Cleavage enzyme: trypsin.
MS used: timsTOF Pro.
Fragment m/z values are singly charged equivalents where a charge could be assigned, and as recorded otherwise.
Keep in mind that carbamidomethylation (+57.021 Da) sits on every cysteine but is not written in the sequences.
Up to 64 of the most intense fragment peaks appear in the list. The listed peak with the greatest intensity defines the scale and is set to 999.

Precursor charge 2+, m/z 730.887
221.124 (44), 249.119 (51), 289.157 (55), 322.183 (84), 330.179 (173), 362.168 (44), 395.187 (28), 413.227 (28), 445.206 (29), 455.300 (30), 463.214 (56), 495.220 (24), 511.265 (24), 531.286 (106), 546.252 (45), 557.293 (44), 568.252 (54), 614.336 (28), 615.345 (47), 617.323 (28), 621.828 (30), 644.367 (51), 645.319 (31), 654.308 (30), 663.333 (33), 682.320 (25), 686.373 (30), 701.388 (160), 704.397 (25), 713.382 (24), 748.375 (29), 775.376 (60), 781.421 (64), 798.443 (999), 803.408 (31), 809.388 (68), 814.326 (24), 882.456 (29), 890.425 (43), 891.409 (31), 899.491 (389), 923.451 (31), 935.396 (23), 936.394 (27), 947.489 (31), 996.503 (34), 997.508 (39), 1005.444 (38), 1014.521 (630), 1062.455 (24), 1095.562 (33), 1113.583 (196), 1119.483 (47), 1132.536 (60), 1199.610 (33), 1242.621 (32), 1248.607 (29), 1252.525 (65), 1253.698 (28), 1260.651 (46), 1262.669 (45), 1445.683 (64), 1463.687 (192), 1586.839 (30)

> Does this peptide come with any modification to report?
No modification to report.

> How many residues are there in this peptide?
Number of residues: 13.

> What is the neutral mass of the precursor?
1459.759 Da. Working: subtract the proton mass 1.00728 from the m/z, then multiply by 2.

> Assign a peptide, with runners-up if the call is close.
VTFVDTPGIIENR
How sure: 0.99
Alternatives: none found

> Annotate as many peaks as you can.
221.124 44 unknown
249.119 51 unknown
289.157 55 y2
322.183 84 unknown
330.179 173 b3-H2O
362.168 44 int FVD
395.187 28 unknown
413.227 28 unknown
445.206 29 unknown
455.300 30 unknown
463.214 56 int TFVD
495.220 24 unknown
511.265 24 unknown
531.286 106 y4
546.252 45 unknown
557.293 44 y10++
568.252 54 unknown
614.336 28 unknown
615.345 47 unknown
617.323 28 unknown
621.828 30 y11-H2O++
644.367 51 y5
645.319 31 b6-H2O
654.308 30 unknown
663.333 33 b6
682.320 25 unknown
686.373 30 unknown
701.388 160 y6
704.397 25 unknown
713.382 24 unknown
748.375 29 unknown
775.376 60 unknown
781.421 64 y7-NH3
798.443 999 y7
803.408 31 unknown
809.388 68 unknown
814.326 24 unknown
882.456 29 y8-NH3
890.425 43 unknown
891.409 31 unknown
899.491 389 y8
923.451 31 unknown
935.396 23 unknown
936.394 27 unknown
947.489 31 unknown
996.503 34 y9-H2O
997.508 39 y9-H2O isotope
1005.444 38 unknown
1014.521 630 y9
1062.455 24 unknown
1095.562 33 y10-H2O
1113.583 196 y10
1119.483 47 unknown
1132.536 60 unknown
1199.610 33 unknown
1242.621 32 y11-H2O
1248.607 29 unknown
1252.525 65 unknown
1253.698 28 unknown
1260.651 46 y11
1262.669 45 unknown
1445.683 64 unknown
1463.687 192 unknown
1586.839 30 unknown

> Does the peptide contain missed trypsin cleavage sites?
No missed sites.

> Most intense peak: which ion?
For m/z 798.443, the assignment is y7: the last 7 residues (PGIIENR), charge 1+.

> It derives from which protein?
Sarcalumenin (Srl, Q7TQ48), residues 185 to 197.

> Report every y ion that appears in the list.
y2, y4, y5, y6, y7, y8, y9, y10 and y11.